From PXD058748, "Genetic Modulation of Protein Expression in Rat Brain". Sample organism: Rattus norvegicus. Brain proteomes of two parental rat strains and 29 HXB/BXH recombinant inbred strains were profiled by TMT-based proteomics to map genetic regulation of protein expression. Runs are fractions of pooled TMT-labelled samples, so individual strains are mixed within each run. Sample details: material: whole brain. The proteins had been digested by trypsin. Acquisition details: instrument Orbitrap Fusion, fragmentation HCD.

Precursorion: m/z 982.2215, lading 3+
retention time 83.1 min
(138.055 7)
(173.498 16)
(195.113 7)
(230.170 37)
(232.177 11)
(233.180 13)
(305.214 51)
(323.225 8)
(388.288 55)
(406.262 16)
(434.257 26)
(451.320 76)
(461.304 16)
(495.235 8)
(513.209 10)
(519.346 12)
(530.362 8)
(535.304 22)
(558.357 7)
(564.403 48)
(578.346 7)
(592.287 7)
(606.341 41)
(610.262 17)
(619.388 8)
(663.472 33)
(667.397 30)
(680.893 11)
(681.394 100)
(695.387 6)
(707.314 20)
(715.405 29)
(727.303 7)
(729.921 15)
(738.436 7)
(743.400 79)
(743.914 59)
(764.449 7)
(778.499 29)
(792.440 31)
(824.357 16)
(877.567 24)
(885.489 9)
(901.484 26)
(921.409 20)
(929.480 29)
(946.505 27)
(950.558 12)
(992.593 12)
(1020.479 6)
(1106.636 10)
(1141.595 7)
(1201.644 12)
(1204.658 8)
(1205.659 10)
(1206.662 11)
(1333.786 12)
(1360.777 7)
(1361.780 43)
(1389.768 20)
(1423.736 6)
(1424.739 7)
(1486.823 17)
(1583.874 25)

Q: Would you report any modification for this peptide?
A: Yes, a TMTpro tag on the N-terminus, a TMTpro tag on K6 and a TMTpro tag on K17.

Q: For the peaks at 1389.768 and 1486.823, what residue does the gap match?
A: The match is proline (P): gap 97.055, residue mass 97.053.

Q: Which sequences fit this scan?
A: (+304.21)-ETAHWK(+304.21)PPPWNDVDVLK(+304.21)
Confidence: 99%

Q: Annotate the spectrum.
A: int PP = 195.113; intact tag = 305.214; a1 = 406.262; b1 = 434.257; y1 = 451.320; int PPWN = 495.235; int PWND = 513.209; int K(+304.21)P = 530.362; b2 = 535.304; y2 = 564.403; a3 = 578.346; int PPPWN = 592.287; b3 = 606.341; int PPWND = 610.262; int WK(+304.21) = 619.388; y3 = 663.472; b6 2+ = 681.394; y9 2+ = 695.387; int PPPWND = 707.314; a4 = 715.405; int PWNDVD = 727.303; b7 2+ = 729.921; b4 = 743.400; y10 2+ = 743.914; y4 = 778.499; y11 2+ = 792.440; y5 = 877.567; a5 = 901.484; b5 = 929.480; y6 = 992.593; y7 = 1106.636; b14 2+ = 1141.595; a6 = 1333.786; b6 = 1361.780; y9 = 1389.768; y10 = 1486.823; y11 = 1583.874